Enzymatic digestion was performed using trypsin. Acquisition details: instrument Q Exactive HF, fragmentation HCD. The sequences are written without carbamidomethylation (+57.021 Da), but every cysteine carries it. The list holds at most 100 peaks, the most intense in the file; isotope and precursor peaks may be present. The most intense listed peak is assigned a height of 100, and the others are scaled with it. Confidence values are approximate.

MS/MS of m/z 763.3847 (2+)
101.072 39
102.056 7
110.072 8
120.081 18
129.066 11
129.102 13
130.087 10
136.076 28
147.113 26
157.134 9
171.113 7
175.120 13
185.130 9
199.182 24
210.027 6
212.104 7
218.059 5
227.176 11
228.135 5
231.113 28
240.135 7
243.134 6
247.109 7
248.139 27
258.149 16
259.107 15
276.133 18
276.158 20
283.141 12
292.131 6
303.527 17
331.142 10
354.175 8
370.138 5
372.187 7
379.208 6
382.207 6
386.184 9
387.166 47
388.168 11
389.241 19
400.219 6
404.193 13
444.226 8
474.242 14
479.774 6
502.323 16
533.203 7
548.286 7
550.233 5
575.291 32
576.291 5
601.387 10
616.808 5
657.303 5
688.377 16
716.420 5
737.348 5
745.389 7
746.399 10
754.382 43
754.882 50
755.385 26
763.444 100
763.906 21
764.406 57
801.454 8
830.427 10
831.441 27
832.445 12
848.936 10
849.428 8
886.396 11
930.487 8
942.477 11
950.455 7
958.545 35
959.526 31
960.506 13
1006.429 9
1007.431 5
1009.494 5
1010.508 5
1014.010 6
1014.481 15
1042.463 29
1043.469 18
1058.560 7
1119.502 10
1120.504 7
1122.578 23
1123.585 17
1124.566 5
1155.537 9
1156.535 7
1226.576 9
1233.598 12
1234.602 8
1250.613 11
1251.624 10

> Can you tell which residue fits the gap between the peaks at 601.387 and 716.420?
Gap of 115.033 observed, consistent with residue mass 115.027 for aspartate (D).

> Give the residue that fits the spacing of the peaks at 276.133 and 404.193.
Peak-to-peak difference 128.060; matches glutamine (Q), residue mass 128.059.

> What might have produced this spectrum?
QFQYQDDVLIEK
Posterior probability: 0.99

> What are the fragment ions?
{"147.113": "y1", "276.158": "y2", "389.241": "y3", "502.323": "y4", "601.387": "y5", "716.420": "y6", "831.441": "y7", "1122.578": "y9", "276.133": "b2", "404.193": "b3", "1250.613": "b10", "129.102": "y1-H2O", "130.087": "y1-NH3", "258.149": "y2-H2O", "942.477": "y8-NH3", "616.808": "y10-H2O++", "259.107": "b2-NH3", "386.184": "b3-H2O", "387.166": "b3-NH3", "550.233": "b4-NH3", "1006.429": "b8-H2O", "1119.502": "b9-H2O", "1233.598": "b10-NH3", "101.072": "a1", "248.139": "a2", "754.382": "p-H2O++", "754.882": "p-NH3++", "199.182": "int(LI-CO)", "227.176": "int(LI)", "243.134": "int(IE)", "292.131": "int(QY)", "102.056": "E immonium", "120.081": "F immonium", "136.076": "Y immonium", "388.168": "b3-NH3 isotope", "755.385": "p-NH3++ isotope", "832.445": "y7 isotope", "1007.431": "b8-H2O isotope", "1120.504": "b9-H2O isotope", "1123.585": "y9 isotope", "1234.602": "b10-NH3 isotope", "1251.624": "b10 isotope"}

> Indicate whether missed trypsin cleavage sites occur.
Missed sites: 0.